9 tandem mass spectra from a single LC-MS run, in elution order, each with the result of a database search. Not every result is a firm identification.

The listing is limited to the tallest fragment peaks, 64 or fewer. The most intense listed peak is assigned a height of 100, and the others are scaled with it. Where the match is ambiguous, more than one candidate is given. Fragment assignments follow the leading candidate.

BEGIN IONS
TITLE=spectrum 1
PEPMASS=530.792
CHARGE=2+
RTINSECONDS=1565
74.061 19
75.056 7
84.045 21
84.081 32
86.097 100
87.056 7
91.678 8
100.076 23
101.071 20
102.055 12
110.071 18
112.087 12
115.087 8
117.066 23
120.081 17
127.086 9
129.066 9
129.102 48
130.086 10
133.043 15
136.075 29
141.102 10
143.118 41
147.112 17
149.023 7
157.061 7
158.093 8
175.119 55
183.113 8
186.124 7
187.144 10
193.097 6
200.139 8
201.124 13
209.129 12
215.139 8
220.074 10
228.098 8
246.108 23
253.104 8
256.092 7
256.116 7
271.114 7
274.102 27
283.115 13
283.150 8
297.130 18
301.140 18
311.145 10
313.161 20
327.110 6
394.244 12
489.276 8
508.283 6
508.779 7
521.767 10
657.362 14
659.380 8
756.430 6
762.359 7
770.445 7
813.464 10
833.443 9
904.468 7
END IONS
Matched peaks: -
Candidates: unassigned

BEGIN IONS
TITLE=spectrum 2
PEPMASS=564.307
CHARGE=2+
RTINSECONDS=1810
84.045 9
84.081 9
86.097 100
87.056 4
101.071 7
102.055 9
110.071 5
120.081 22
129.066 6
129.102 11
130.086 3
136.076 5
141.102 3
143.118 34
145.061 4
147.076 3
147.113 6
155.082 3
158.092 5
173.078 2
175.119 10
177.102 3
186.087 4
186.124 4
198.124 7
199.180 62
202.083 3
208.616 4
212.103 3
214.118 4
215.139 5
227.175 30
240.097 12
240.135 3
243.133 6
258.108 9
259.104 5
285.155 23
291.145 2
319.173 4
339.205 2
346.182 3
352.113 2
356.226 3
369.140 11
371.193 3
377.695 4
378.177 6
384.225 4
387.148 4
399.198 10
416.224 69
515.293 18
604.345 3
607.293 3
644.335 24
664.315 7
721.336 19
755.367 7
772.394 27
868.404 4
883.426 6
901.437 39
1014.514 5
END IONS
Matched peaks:
m/z 175.119: y1 +R
m/z 319.173: y3 +GS
m/z 416.224: y4 +P
m/z 515.293: y5 +V
m/z 644.335: y6 +E
m/z 772.394: y7 +Q
m/z 901.437: y8 +E
m/z 1014.514: y9 +L
m/z 227.175: b2 +LL
m/z 158.092: y1-NH3
m/z 399.198: y4-NH3
m/z 755.367: y7-NH3
m/z 377.695: y7-H2O^2
m/z 883.426: y8-H2O
m/z 199.180: a2
m/z 145.061: int(GS)
m/z 155.082: int(PG)
m/z 215.139: int(LE-CO)
m/z 240.097: int(EQ-H2O)
m/z 243.133: int(LE)
m/z 258.108: int(EQ)
m/z 369.140: int(EQE-H2O)
m/z 371.193: int(LEQ)
m/z 387.148: int(EQE)
m/z 84.045: E-H2O immonium
m/z 86.097: L/I immonium
m/z 101.071: Q immonium
m/z 102.055: E immonium
Candidates:
1. LLEQEVPGSR (0.99)
Peptide ends: one end was not made by the enzyme

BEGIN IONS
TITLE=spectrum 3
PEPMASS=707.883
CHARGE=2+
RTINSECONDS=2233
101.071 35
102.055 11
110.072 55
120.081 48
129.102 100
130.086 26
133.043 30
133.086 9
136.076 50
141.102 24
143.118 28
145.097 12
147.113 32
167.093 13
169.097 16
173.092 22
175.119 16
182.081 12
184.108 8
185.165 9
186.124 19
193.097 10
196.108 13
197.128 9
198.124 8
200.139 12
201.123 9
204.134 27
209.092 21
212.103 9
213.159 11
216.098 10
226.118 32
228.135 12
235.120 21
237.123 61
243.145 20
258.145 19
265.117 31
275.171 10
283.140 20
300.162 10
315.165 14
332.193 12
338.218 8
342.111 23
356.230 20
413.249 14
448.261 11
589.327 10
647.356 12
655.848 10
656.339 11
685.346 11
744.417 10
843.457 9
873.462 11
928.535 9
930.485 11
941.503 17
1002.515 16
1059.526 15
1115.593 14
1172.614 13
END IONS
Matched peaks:
m/z 147.113: y1 +K
m/z 275.171: y2 +Q
m/z 873.462: y7
m/z 930.485: y8 +G
m/z 1059.526: y9 +E
m/z 1172.614: y10 +L
m/z 243.145: b2 +NK
m/z 356.230: b3 +L
m/z 129.102: y1-H2O
m/z 130.086: y1-NH3
m/z 258.145: y2-NH3
m/z 226.118: b2-NH3
m/z 338.218: b3-H2O
m/z 101.071: Q immonium
m/z 102.055: E immonium
Candidates:
1. NKLEGLE(cam)DALQK (0.25)
2. NKLEGLED(cam)ALQK (0.20)
3. NKLE(cam)GLEDALQK (0.20)
4. anything else (0.35)
Too few site-determining ions to place the modification firmly.

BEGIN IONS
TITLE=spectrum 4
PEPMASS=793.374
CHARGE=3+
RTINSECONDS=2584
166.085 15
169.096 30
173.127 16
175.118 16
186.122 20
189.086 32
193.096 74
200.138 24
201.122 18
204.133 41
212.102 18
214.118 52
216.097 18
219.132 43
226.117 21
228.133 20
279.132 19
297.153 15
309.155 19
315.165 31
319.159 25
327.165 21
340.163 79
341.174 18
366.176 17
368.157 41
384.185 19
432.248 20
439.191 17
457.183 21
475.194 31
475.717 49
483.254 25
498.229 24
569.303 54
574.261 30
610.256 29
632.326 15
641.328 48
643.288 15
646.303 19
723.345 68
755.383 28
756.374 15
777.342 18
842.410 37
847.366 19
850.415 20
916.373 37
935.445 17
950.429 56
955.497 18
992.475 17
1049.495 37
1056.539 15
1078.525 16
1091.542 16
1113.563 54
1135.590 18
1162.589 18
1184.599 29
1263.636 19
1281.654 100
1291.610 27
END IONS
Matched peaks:
m/z 204.133: y2 +GK
m/z 319.159: y3 +D
m/z 432.248: y4 +L
m/z 569.303: y5 +H
m/z 755.383: y6 +W
m/z 842.410: y7 +S
m/z 955.497: y8 +L
m/z 1056.539: y9 +T
m/z 1113.563: y10 +G
m/z 1184.599: y11 +A
m/z 1281.654: y12 +P
m/z 641.328: y12^2
m/z 214.118: b2 +(cam)-VG
m/z 315.165: b3 +T
m/z 475.194: b4 +C(cam)
m/z 574.261: b5 +V
m/z 847.366: b8 +SEG
m/z 1263.636: y12-H2O
m/z 632.326: y12-H2O^2
m/z 297.153: b3-H2O
m/z 457.183: b4-H2O
m/z 643.288: b6-H2O
m/z 916.373: b9-H2O
m/z 186.122: a2
m/z 169.096: int(PA)
m/z 173.127: int(LS-CO)
m/z 201.122: int(LS)
m/z 226.117: int(PAG)
m/z 327.165: int(PAGT)
m/z 366.176: int(HLD)
Candidates:
1. (cam)-VGTC(cam)VSEGSYPAGTLSWHLDGK (0.75)
2. anything else (0.25)

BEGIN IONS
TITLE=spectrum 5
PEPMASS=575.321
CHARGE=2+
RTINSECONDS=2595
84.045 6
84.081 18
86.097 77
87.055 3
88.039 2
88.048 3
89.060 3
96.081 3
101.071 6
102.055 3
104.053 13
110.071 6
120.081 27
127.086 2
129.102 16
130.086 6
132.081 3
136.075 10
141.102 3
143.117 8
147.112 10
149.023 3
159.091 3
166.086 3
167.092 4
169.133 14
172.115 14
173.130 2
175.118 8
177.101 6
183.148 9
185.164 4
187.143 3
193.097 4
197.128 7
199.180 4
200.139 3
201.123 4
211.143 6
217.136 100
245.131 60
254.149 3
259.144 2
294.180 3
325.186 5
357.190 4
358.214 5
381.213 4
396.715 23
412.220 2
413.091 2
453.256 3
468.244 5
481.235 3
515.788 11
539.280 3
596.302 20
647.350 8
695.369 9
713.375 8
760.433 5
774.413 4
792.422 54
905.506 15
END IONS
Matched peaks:
m/z 147.112: y1 +K
m/z 294.180: y2 +F
m/z 381.213: y3 +S
m/z 468.244: y4 +S
m/z 539.280: y5 +A
m/z 596.302: y6 +G
m/z 695.369: y7 +V
m/z 792.422: y8 +P
m/z 396.715: y8^2
m/z 905.506: y9 +L
m/z 453.256: y9^2
m/z 245.131: b2 +MI
m/z 358.214: b3 +L
m/z 129.102: y1-H2O
m/z 130.086: y1-NH3
m/z 774.413: y8-H2O
m/z 217.136: a2
m/z 169.133: int(PV-CO)
m/z 183.148: int(LP-CO)
m/z 197.128: int(PV)
m/z 211.143: int(LP)
m/z 254.149: int(PVG)
m/z 325.186: int(PVGA)
m/z 412.220: int(PVGAS)
m/z 84.081: K-NH3 immonium
m/z 86.097: L/I immonium
m/z 104.053: M immonium
m/z 120.081: F immonium
Candidates:
1. MILPVGASSFK (0.99)
Peptide ends: one end was not made by the enzyme

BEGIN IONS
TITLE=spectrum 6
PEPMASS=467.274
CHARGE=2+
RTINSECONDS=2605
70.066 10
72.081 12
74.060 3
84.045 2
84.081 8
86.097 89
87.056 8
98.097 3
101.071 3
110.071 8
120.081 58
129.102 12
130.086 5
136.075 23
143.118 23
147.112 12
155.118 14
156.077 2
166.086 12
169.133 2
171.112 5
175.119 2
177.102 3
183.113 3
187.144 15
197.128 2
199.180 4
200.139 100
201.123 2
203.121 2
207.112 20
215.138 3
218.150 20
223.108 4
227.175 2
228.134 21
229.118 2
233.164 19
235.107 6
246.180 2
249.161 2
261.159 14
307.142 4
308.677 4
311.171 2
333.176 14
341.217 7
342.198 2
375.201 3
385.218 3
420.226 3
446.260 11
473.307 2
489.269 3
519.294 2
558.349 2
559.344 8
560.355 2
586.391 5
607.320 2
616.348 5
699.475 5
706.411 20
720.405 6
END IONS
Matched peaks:
m/z 147.112: y1 +K
m/z 218.150: y2 +A
m/z 333.176: y3 +D
m/z 446.260: y4 +I
m/z 559.344: y5 +I
m/z 706.411: y6 +F
m/z 228.134: b2 +(cam)-GL
m/z 375.201: b3 +F
m/z 129.102: y1-H2O
m/z 130.086: y1-NH3
m/z 201.123: y2-NH3
m/z 87.056: a1
m/z 200.139: a2
m/z 199.180: int(II-CO)
m/z 227.175: int(II)
m/z 229.118: int(ID)
m/z 233.164: int(LF-CO)
m/z 261.159: int(LF)
m/z 489.269: int(FIID)
m/z 84.081: K-NH3 immonium
m/z 86.097: L/I immonium
m/z 120.081: F immonium
Candidates:
1. (cam)-GLFIIDAK (0.70)
2. anything else (0.30)

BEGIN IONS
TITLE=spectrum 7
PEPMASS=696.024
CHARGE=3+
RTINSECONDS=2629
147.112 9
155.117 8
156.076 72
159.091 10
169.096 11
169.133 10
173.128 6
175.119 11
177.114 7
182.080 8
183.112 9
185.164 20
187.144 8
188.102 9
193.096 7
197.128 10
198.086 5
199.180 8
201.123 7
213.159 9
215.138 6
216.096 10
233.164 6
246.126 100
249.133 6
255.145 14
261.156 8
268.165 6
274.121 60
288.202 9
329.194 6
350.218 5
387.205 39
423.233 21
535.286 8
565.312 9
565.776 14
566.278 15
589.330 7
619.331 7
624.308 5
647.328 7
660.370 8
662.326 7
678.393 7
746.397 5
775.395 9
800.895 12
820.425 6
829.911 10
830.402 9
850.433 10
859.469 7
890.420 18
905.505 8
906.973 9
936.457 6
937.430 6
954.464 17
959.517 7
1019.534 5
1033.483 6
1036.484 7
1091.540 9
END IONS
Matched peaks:
m/z 175.119: y1 +R
m/z 589.330: y5
m/z 660.370: y6 +A
m/z 775.395: y7 +D
m/z 890.420: y8 +D
m/z 829.911: y14^2
m/z 216.096: b2 +(cam)-SA
m/z 565.312: b5 +IVH
m/z 678.393: b6 +L
m/z 329.194: y3-H2O
m/z 198.086: b2-H2O
m/z 647.328: b11-H2O^2
m/z 188.102: a2
Candidates:
1. (cam)-SAIVHLINYQDDAELATR (0.70)
2. anything else (0.30)

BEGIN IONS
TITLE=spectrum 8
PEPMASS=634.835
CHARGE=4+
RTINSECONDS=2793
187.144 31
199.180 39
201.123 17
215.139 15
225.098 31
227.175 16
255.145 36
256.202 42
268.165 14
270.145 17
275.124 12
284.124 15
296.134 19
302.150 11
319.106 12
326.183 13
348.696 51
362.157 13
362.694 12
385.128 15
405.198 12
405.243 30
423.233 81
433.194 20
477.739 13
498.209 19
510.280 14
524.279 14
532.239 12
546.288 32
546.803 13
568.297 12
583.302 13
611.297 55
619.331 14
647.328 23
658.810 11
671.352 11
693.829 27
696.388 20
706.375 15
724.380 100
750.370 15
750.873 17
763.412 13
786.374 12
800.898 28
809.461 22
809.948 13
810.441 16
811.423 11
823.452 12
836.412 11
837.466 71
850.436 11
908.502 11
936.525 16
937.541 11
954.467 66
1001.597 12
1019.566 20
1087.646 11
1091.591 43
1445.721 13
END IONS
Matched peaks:
m/z 255.145: y2 +VH
m/z 326.183: y3 +A
m/z 423.233: y4 +P
m/z 524.279: y5 +T
m/z 671.352: y6 +F
m/z 786.374: y7 +D
m/z 954.467: y9 +PA
m/z 477.739: y9^2
m/z 693.829: y13^2
m/z 750.370: y14^2 +L
m/z 800.898: y15^2 +T
m/z 850.436: y16^2 +V
m/z 227.175: b2 +LL
m/z 611.297: b5 +SHC(cam)
m/z 724.380: b6 +L
m/z 362.694: b6^2
m/z 837.466: b7 +L
m/z 936.525: b8 +V
m/z 706.375: b6-H2O
m/z 1019.566: b9-H2O
m/z 510.280: b9-H2O^2
m/z 199.180: a2
m/z 583.302: a5
m/z 696.388: a6
m/z 187.144: int(TL-CO)
m/z 201.123: int(LS)
m/z 215.139: int(TL)
m/z 225.098: int(SH)
m/z 268.165: int(PAV)
m/z 270.145: int(TPA)
m/z 275.124: int(HH)
m/z 284.124: int(PAD)
m/z 296.134: int(ASH)
m/z 362.157: int(SHH)
m/z 385.128: int(SHC(cam))
m/z 433.194: int(ASHH)
m/z 498.209: int(LSHC(cam))
m/z 532.239: int(PADFT)
m/z 750.873: y14^2+i
Candidates:
1. LLSHC(cam)LLVTLASHHPADFTPAVH (0.99)
Peptide ends: one end was not made by the enzyme

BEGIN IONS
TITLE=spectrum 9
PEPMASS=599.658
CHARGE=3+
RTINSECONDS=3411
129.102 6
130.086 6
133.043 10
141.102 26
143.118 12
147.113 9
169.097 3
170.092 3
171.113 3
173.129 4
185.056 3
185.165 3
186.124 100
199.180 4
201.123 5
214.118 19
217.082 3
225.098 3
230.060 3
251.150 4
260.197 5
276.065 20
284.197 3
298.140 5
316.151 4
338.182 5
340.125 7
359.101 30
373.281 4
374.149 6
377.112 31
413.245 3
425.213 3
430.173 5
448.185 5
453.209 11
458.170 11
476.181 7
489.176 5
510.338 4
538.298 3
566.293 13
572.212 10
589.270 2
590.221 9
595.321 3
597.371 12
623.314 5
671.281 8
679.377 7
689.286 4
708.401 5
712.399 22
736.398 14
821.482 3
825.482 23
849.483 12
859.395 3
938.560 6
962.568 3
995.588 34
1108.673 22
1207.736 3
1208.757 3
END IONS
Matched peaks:
m/z 147.113: y1 +K
m/z 260.197: y2 +I
m/z 373.281: y3 +L
m/z 510.338: y4 +H
m/z 597.371: y5 +S
m/z 712.399: y6 +D
m/z 825.482: y7 +L
m/z 413.245: y7^2
m/z 938.560: y8 +L
m/z 995.588: y9 +G
m/z 1108.673: y10 +L
m/z 1207.736: y11 +V
m/z 214.118: b2 +(cam)-GV
m/z 374.149: b3 +C(cam)
m/z 489.176: b4 +D
m/z 590.221: b5 +T
m/z 689.286: b6 +V
m/z 859.395: b8 +LG
m/z 129.102: y1-H2O
m/z 130.086: y1-NH3
m/z 572.212: b5-H2O
m/z 671.281: b6-H2O
m/z 186.124: a2
m/z 143.118: int(LG-CO)
m/z 171.113: int(LG)
m/z 173.129: int(TV-CO)
m/z 201.123: int(TV)
m/z 217.082: int(DT)
m/z 225.098: int(SH)
m/z 251.150: int(HL)
m/z 276.065: int(C(cam)D)
m/z 284.197: int(LGL)
m/z 298.140: int(DTV-H2O)
m/z 316.151: int(DTV)
m/z 338.182: int(SHL)
m/z 340.125: int(DSH)
m/z 359.101: int(C(cam)DT-H2O)
m/z 377.112: int(C(cam)DT)
m/z 453.209: int(LDSH)
m/z 476.181: int(VC(cam)DT)
m/z 133.043: C(cam) immonium
Candidates:
1. (cam)-GVC(cam)DTVLGLLDSHLIK (0.75)
2. anything else (0.25)

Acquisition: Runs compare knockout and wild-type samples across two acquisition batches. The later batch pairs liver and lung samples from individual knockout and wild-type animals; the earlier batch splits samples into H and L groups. Recorded for this sample: material: lung. The protease used was trypsin. MS/MS fragmentation: HCD.